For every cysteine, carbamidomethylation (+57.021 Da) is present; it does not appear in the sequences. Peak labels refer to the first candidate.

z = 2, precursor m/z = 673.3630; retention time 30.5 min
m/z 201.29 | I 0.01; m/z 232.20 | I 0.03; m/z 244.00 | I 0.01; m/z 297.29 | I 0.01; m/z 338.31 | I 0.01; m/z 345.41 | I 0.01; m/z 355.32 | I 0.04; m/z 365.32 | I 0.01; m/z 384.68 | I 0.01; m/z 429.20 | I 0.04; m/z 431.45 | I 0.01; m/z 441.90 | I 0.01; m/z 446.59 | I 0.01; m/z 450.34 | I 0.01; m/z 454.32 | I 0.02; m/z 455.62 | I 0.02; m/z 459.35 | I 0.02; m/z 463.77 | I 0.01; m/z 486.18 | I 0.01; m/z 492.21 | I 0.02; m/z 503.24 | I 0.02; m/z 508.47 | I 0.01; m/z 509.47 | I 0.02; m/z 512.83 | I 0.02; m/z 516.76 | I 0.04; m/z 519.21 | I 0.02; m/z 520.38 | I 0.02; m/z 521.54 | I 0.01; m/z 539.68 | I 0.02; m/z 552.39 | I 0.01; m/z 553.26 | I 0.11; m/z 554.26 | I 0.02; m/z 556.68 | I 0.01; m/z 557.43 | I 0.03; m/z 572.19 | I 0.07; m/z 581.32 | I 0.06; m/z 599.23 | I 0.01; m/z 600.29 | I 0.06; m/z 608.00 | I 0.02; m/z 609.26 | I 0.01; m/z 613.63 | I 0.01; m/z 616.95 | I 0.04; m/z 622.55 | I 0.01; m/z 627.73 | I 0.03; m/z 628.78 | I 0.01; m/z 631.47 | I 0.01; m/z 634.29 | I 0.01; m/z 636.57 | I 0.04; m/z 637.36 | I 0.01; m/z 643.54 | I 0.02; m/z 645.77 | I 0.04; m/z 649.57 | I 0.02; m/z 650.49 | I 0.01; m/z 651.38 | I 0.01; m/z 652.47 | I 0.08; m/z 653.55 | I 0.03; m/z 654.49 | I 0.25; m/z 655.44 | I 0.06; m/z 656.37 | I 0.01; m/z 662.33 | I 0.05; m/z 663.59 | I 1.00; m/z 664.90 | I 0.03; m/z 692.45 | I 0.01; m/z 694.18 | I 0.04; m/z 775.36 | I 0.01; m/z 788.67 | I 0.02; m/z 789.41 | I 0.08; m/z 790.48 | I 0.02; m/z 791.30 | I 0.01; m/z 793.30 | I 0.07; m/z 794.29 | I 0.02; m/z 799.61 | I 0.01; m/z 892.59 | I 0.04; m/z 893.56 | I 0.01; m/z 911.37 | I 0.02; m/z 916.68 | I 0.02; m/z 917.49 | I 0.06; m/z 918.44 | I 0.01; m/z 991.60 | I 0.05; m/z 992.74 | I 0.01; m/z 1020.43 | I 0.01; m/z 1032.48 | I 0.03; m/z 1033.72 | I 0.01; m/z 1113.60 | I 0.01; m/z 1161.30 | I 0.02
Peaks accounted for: 355.32: y3; 429.20: b4; 454.32: y4; 516.76: y10²⁺; 553.26: y5; 554.26: y5 isotope; 557.43: b6; 581.32: y11²⁺; 616.95: y12²⁺; 652.47: y6; 653.55: y6 isotope; 694.18: b7; 789.41: y7; 790.48: y7 isotope; 793.30: b8; 794.29: b8 isotope; 892.59: b9; 893.56: b9 isotope; 917.49: y9; 918.44: y9 isotope; 991.60: b10; 992.74: b10 isotope; 1032.48: y10
Top hit: LAEDGAHVVVSSR[Label:13C(6)]
Est. probability: 0.99
Alternatives: none
Modified residues: a heavy SILAC label on R13; Elemental formula: C50[13C]6H94N18O20; Theoretical neutral mass: 1344.7093 Da; Mass error: +1.6 ppm; Backbone bonds with an ion: 9 of 12; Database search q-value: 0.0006; Order taken from the database: G5-A6, S11-R13

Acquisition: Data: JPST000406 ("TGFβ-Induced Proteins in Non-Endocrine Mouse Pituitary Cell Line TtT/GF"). The sample originates from Mus musculus. Conditions of this sample: strain: TtT/GF; material: cultured cells; silac mix: vehicle (light) and TGFβ (heavy); fraction: fraction 8. Protein digestion was performed with trypsin. Instrument: LTQ Orbitrap. Fragment masses are of low resolution, good to about 0.5 m/z.